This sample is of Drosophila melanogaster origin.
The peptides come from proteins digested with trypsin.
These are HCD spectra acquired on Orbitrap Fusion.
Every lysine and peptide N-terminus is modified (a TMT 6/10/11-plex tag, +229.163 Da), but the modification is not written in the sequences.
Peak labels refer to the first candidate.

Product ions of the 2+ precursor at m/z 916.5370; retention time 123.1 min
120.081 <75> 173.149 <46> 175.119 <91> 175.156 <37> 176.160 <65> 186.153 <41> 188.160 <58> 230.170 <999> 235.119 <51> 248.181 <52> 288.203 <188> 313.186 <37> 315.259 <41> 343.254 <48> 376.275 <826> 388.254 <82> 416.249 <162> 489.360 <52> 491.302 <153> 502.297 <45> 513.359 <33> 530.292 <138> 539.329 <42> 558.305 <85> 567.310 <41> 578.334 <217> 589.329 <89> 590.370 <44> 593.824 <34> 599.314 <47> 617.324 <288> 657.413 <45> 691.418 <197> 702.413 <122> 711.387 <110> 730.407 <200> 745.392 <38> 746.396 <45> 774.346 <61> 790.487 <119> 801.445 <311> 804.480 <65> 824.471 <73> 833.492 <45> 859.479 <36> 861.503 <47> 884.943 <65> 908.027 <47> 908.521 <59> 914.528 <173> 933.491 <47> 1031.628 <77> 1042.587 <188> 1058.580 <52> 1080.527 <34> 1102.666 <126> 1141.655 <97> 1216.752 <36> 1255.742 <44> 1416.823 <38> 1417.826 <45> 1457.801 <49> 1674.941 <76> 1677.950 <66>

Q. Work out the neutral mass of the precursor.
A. In daltons, 1831.059, from (m/z − 1.00728) × 2.

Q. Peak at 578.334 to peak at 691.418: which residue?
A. The peaks are 113.084 apart, matching leucine or isoleucine (L/I) with residue mass 113.084.

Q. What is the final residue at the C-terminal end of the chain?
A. Lysine, written K.

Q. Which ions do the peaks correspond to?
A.
whole tag	230.170
y1	376.275
b5	801.445
b3	617.324
y3	578.334
b4	730.407
y4	691.418
b7	1042.587
b6	914.528
b1	416.249
y2	491.302
b2	530.292
y8	1102.666
a4	702.413
y5	790.487
b8	1141.655
a3	589.329
a1	388.254
y7	1031.628
prec-NH3(2+)+i	908.521
prec-NH3(2+)	908.027
b3-H2O	599.314
a2	502.297
y11+i	1417.826
y11	1416.823
int(ALQ)	313.186

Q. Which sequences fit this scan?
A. WNSIALQVLSDK (prob. 99%)
Probably co-isolated: AVLSGFGGQSAVALINTTGSVVDK (3+, m/z 917.19): b3 513.359, y3 590.370, b5 657.413, b6 804.480, y6 833.492, b7 861.503